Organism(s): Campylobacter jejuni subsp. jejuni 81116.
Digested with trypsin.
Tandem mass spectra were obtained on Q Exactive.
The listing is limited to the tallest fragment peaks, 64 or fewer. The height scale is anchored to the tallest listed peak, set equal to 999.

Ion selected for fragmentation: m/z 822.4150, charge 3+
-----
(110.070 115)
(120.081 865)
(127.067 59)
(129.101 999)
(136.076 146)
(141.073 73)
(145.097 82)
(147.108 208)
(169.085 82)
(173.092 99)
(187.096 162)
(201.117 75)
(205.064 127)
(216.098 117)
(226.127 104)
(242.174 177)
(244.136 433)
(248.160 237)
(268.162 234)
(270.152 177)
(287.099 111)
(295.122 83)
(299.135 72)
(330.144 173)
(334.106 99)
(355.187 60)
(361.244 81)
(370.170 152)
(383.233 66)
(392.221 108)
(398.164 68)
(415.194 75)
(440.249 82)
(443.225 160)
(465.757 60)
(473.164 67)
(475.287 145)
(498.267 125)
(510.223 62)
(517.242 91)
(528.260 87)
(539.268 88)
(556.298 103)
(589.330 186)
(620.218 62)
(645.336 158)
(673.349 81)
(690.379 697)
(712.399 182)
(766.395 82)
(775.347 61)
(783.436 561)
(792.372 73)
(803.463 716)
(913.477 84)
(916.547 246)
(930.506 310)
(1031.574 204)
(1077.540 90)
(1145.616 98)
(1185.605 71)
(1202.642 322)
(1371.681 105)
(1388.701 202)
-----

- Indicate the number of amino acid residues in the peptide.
  Number of residues: 23.

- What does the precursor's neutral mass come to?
  Result 2464.223 Da; calc: (m/z − 1.00728) × 3.

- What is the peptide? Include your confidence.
  1. ATIKPSNAFM[Oxidation]GEGNDIITNNITK (almost certain)

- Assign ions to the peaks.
  248.160 = y2; 361.244 = y3; 475.287 = y4; 589.330 = y5; 690.379 = y6; 803.463 = y7; 916.547 = y8; 1031.574 = y9; 1145.616 = y10; 1202.642 = y11; 1388.701 = y13; 173.092 = b2; 712.399 = b7; 783.436 = b8; 392.221 = b8^2; 930.506 = b9; 465.757 = b9^2; 1077.540 = b10; 539.268 = b10^2; 775.347 = b15^2; 129.101 = y1-H2O; 673.349 = y6-NH3; 1185.605 = y11-NH3; 1371.681 = y13-NH3; 268.162 = b3-H2O; 913.477 = b9-NH3; 145.097 = a2; 205.064 = int M[Oxidation]G; 216.098 = int TN; 287.099 = int GND; 299.135 = int PSN; 334.106 = int M[Oxidation]GE; 370.170 = int PSNA; 443.225 = int ITNN; 517.242 = int PSNAF; 120.081 = imm(F)

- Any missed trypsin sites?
  It has none.

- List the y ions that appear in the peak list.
  y2, y3, y4, y5, y6, y7, y8, y9, y10, y11 and y13.

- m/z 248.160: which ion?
  The ion observed at m/z 248.160 is y2. It represents the last 2 residues (TK), charge 1+.